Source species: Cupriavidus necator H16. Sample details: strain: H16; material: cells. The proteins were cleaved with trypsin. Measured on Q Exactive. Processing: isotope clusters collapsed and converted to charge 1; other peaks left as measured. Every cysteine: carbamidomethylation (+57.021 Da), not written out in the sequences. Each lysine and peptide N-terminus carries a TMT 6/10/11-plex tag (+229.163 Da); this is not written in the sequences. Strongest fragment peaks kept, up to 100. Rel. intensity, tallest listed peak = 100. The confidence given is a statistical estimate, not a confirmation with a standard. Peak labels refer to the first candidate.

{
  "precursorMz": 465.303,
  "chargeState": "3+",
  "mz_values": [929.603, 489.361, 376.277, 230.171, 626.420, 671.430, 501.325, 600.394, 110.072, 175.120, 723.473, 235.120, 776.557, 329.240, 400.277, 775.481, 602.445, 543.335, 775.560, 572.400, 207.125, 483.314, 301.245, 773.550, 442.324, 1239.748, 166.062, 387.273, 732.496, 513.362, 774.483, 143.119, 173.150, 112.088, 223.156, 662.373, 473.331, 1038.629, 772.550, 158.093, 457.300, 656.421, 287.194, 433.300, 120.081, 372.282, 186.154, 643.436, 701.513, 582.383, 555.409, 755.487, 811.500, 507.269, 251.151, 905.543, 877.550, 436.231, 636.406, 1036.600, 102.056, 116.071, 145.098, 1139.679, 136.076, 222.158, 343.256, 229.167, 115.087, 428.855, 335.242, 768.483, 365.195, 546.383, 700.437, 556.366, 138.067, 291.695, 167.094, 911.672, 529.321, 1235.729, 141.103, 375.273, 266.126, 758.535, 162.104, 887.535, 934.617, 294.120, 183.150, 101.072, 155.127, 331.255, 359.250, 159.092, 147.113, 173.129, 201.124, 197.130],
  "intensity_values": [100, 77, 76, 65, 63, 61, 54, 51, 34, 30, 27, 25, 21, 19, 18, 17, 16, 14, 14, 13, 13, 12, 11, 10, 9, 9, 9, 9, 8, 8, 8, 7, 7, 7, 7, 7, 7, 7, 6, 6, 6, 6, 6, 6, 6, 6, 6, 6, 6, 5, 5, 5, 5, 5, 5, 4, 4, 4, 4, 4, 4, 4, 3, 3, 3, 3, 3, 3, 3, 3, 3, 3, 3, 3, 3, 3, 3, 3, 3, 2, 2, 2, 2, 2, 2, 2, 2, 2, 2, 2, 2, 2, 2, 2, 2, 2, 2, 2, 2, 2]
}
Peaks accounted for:
376.277 → y1 +K
489.361 → y2 +I
626.420 → y3 +H
723.473 → y4 +P
287.194 → b1 +G
400.277 → b2 +L
501.325 → b3 +T
600.394 → b4 +V
671.430 → b5 +A
768.483 → b6 +P
905.543 → b7 +H
359.250 → y1-NH3
483.314 → b3-H2O
582.383 → b4-H2O
887.535 → b7-H2O
372.282 → a2
473.331 → a3
572.400 → a4
643.436 → a5
877.550 → a7
173.129 → int. TV-CO
201.124 → int. TV
207.125 → int. PH-CO
223.156 → int. HI-CO
235.120 → int. PH
251.151 → int. HI
110.072 → imm H
230.171 → intact tag
Potential peptides:
- GLTVAPHIK [99%]
Molecular formula: C59[13C]8H114N14[15N]2O15
Monoisotopic mass: 1392.8859 Da
Intensity explained: 56%
Protein: Aconitate hydratase (acnA, Q0K8F1)
Neutral mass: 1392.887 Da
Residues the ladder does not order: none